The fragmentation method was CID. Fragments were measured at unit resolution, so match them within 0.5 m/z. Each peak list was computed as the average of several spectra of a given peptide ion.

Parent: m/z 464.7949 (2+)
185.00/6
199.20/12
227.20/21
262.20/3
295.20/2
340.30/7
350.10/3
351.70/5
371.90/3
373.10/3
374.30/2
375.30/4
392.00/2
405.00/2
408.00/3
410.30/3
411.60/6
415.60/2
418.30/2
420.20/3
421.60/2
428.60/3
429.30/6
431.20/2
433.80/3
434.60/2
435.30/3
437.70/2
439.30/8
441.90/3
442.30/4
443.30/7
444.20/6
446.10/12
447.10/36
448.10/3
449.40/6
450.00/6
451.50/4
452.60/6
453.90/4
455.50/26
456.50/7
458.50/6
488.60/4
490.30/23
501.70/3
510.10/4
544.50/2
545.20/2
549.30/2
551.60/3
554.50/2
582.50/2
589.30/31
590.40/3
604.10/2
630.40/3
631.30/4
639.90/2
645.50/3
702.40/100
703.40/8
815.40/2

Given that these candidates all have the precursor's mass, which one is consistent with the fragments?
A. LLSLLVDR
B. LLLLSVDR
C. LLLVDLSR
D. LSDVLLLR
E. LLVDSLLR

C
Matches (b and y ions) = 6 for A, 9 for B, 13 for C, 3 for D and 6 for E.

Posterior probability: 99%
What each peak is:
- 199.20: a_2
- 227.20: b_2
- 262.20: y_2
- 340.30: b_3
- 375.30: y_3
- 439.30: b_4
- 455.50: precursor-H2O(2+)
- 490.30: y_4
- 589.30: y_5
- 590.40: y_5 13C
- 702.40: y_6
- 703.40: y_6 13C